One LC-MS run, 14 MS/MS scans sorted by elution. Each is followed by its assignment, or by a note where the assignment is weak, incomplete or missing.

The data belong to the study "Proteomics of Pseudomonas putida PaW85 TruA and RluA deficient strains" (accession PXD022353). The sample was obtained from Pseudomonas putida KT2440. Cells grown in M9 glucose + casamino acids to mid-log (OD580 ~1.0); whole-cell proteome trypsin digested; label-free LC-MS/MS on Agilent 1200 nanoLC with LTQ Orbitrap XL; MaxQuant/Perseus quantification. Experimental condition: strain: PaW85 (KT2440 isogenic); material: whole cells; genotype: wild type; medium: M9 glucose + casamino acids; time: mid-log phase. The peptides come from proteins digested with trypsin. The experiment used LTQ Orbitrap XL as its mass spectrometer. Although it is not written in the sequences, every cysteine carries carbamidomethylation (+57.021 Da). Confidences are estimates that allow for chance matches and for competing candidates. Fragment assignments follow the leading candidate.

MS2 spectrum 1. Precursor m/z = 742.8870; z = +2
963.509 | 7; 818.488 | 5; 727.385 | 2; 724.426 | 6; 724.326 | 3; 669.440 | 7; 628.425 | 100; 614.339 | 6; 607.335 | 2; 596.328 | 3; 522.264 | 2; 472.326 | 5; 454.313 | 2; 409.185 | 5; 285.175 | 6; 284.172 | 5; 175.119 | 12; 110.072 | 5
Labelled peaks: y1 +R (175.119) | y7 (727.385) | y9 +HV (963.509) | y11^2+ +HL (607.335) | b4 (409.185) | b5 +L (522.264) | imm. H (110.072)
Shortlist:
- AAEHLHVTHGAVSR - 0.90

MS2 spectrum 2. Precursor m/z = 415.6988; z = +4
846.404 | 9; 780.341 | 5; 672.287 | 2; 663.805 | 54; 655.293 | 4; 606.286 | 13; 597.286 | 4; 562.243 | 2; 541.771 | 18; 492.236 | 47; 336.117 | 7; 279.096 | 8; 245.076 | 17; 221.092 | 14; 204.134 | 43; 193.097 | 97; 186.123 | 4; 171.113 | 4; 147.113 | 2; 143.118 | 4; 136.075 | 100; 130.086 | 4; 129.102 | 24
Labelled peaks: y1 +K (147.113) | y2 +G (204.134) | y8 (846.404) | y9^2+ +H (492.236) | y10^2+ +V (541.771) | y11^2+ +E (606.286) | y12^2+ +D (663.805) | b2 +LG (171.113) | y1-H2O (129.102) | y1-NH3 (130.086) | y2-H2O (186.123) | y11-H2O^2+ (597.286) | y12-NH3^2+ (655.293) | a2 (143.118) | int GY-CO (193.097) | int GY (221.092) | int DE (245.076) | int YD (279.096) | int GYD (336.117) | imm. Y (136.075)
Shortlist:
- LGYDEVHNARGEDGK - 0.99

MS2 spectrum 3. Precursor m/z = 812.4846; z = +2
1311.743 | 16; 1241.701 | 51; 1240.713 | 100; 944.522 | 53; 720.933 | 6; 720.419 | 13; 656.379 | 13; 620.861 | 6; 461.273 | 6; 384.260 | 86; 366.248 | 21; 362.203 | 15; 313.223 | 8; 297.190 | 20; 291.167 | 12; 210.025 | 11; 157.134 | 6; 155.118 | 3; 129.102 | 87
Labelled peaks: y3 +GSK (291.167) | y4 +A (362.203) | y5 +V (461.273) | y10 (944.522) | y13 +PAK (1240.713) | y13^2+ (620.861) | y14 +A (1311.743) | y14^2+ (656.379) | y15^2+ +K (720.419) | b3 +ALK (313.223) | b4 +A (384.260) | y1-H2O (129.102) | b4-H2O (366.248) | a2 (157.134) | int KAP (297.190)
Shortlist:
- ALKAPAKPMAAIVAGSK - 0.90

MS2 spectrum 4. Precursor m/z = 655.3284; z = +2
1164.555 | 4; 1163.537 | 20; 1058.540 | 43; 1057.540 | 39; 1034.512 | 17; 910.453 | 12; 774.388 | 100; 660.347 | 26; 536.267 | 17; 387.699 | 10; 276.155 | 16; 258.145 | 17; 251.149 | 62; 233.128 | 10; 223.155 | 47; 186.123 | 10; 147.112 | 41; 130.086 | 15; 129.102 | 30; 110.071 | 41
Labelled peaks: y1 +K (147.112) | y2 +E (276.155) | y4 +PY (536.267) | b5 (660.347) | b6 +N (774.388) | b6^2+ (387.699) | b8 +PY (1034.512) | b9 +E (1163.537) | y1-H2O (129.102) | y1-NH3 (130.086) | y2-H2O (258.145)
Shortlist:
- RFNIENPYEK - 0.90

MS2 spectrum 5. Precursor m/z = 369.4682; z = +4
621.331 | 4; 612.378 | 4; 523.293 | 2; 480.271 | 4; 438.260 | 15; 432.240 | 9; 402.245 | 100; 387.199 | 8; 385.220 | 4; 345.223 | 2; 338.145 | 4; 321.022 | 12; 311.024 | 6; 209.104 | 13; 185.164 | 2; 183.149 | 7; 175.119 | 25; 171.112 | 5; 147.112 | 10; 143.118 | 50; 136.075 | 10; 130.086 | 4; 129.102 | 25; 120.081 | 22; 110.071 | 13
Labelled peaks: y1 +R (175.119) | y3 +GI (345.223) | y4 +G (402.245) | y6 +PL (612.378) | b2 +GL (171.112) | b6 (621.331) | b8^2+ +KN (432.240) | y4-NH3 (385.220) | a2 (143.118) | int AH (209.104) | int AHE (338.145) | imm. H (110.071)
Shortlist:
- GLAHEIKNPLGGIR - 0.90

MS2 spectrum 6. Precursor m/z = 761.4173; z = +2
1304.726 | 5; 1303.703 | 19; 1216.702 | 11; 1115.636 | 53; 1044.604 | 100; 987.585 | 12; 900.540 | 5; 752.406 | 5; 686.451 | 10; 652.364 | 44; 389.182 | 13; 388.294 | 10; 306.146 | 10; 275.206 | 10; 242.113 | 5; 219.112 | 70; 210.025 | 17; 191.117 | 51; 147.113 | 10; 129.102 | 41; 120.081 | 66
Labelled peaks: y1 +K (147.113) | y2 +K (275.206) | y3 +L (388.294) | y6 +AQV (686.451) | y8 +DV (900.540) | y9 +S (987.585) | y10 +G (1044.604) | y11 +A (1115.636) | y12 +T (1216.702) | y13 +S (1303.703) | y13^2+ (652.364) | b2 +FA (219.112) | b3 +S (306.146) | y1-H2O (129.102) | b4-H2O (389.182) | a2 (191.117) | precursor-H2O^2+ (752.406) | imm. F (120.081)
Shortlist:
- FASTAGSDVAQVLKK - 0.99

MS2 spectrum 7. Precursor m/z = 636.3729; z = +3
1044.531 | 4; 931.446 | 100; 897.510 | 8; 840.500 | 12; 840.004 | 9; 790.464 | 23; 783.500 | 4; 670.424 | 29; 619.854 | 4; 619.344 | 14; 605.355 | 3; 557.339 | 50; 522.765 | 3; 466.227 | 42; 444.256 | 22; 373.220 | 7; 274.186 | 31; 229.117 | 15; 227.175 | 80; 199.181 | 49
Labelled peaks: y3 +PTR (373.220) | y4 +A (444.256) | y5 +L (557.339) | y6 +I (670.424) | y7 +L (783.500) | y14^2+ (790.464) | y15^2+ +V (840.004) | y16^2+ +D (897.510) | b2 +ID (229.117) | b11^2+ (619.344) | y15^2+ isotope (840.500)
Shortlist:
- IDVSKREPQALILAPTR - 0.99

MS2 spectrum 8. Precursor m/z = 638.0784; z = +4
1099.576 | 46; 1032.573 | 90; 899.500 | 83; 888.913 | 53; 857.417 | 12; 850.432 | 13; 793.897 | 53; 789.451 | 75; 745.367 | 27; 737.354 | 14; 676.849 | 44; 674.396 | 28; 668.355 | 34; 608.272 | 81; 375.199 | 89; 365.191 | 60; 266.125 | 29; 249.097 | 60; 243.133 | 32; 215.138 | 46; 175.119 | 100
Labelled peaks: y1 +R (175.119) | y7 (737.354) | y8 +L (850.432) | y16^2+ (888.913) | b2 +QH (266.125) | b3 +V (365.191) | b6 +PVL (674.396) | b2-NH3 (249.097)
Shortlist:
- QHVPVLVNEDM[+15.9949]VGHKLGEFAGTR - 0.90

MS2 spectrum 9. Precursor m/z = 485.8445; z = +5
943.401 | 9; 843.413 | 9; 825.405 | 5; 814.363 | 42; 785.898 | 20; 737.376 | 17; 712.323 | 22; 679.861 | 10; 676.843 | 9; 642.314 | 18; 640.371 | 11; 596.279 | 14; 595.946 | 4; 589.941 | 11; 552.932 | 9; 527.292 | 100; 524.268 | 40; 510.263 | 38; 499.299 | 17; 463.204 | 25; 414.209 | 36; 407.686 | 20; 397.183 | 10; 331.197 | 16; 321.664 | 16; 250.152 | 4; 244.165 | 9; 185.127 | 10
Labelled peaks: y2 +PK (244.165) | y3 +S (331.197) | y6 +SSH (642.314) | y6^2+ (321.664) | y8 +GD (814.363) | y8^2+ (407.686) | y9 +E (943.401) | y15^3+ (552.932) | y16^3+ +E (595.946) | b3 +QRE (414.209) | b4 +L (527.292) | b5 +L (640.371) | y9-H2O^2+ (463.204) | b3-NH3 (397.183) | b4-NH3 (510.263) | b11-NH3^2+ (676.843) | a4 (499.299)
Shortlist:
- QRELLEELRDSLEGDSSHSPK - 0.90

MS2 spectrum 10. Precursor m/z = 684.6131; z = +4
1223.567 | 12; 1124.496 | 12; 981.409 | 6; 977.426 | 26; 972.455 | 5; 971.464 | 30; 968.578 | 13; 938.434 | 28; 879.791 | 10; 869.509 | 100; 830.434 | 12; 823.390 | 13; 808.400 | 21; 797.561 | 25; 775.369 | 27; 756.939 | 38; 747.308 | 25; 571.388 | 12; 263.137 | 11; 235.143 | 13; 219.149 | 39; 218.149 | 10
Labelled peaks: y2 +AK (218.149) | y8 (869.509) | y9 +V (968.578) | y14^2+ (756.939) | y23^3+ (830.434) | b7 (775.369) | b8 +Y (938.434) | b11 +LGD (1223.567) | a2 (219.149)
Shortlist:
- VFADRADYLGDPAFTKVPVDQLVAK - 0.90

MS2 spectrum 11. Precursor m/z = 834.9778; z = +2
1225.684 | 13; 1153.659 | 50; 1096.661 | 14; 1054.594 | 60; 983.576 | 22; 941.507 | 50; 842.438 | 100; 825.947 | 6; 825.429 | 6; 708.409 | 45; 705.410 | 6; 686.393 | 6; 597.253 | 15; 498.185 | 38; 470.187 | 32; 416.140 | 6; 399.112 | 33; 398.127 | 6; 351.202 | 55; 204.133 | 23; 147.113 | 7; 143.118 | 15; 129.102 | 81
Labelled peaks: y1 +K (147.113) | y2 +G (204.133) | y3 +F (351.202) | y6 +PFI (708.409) | y8 +FK (983.576) | y9 +L (1096.661) | y10 +E (1225.684) | y12^2+ +AL (705.410) | b6 (686.393) | y1-H2O (129.102)
Shortlist:
- KMALELFKPFIFGK - 0.99
Further peaks fit a co-eluting peptide: QGDDVVLVGFGTFSVK/2 at m/z 834.43, with b4 (416.140) | y8 (842.438) | y9 (941.507) | y10 (1054.594) | y11 (1153.659)

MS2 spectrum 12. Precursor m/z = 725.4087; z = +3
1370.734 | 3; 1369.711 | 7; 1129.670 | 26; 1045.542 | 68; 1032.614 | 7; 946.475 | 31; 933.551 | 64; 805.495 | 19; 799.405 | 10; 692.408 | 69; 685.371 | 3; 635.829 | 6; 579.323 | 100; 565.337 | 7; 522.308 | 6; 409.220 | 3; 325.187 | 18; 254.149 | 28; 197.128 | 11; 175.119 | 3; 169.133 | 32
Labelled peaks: y1 +R (175.119) | y3 +YA (409.220) | y4 +I (522.308) | y5 +G (579.323) | y6 +L (692.408) | y7 +I (805.495) | y9 +GA (933.551) | y10 +V (1032.614) | y11 +P (1129.670) | y11^2+ (565.337) | b8 (799.405) | b9 +F (946.475) | b10 +V (1045.542) | b14 (1369.711) | b14^2+ (685.371) | int VP-CO (169.133) | int VP (197.128) | int PVG (254.149) | int PVGA (325.187)
Shortlist:
- FSGVAHSLFVPVGAILGIYAR - 0.99

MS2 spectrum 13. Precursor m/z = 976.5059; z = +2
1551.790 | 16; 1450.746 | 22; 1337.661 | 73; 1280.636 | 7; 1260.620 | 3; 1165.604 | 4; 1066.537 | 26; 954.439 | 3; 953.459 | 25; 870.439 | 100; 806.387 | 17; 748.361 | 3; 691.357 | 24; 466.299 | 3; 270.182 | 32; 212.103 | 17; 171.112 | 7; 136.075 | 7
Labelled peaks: y7 (691.357) | y8 +D (806.387) | y9 +F (953.459) | y10 +L (1066.537) | y11 +V (1165.604) | y12 +D (1280.636) | y13 +G (1337.661) | y14 +L (1450.746) | y15 +T (1551.790) | b2 +GL (171.112) | b3 +V (270.182)
Shortlist:
- GLVMTLGDVLFDTGSADLK - 0.99

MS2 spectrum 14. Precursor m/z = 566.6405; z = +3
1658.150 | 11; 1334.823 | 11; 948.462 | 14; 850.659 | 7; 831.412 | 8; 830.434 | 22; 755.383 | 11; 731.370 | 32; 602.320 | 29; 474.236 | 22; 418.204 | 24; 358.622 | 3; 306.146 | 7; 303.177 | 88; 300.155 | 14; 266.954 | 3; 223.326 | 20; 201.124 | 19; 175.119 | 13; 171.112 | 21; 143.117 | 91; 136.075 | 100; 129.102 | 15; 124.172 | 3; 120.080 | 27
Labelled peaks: y1 +R (175.119) | y2 +Q (303.177) | y3 +D (418.204) | y5 +AI (602.320) | y6 +E (731.370) | y7 +V (830.434) | b2 +GI (171.112) | b3 +E (300.155) | b8 (755.383) | a2 (143.117)
Shortlist:
- GIEAGVDLLVEAIDQR - 0.50
- GIEAGVDLLVEALDQR - 0.50
I/L variants: identical fragment masses.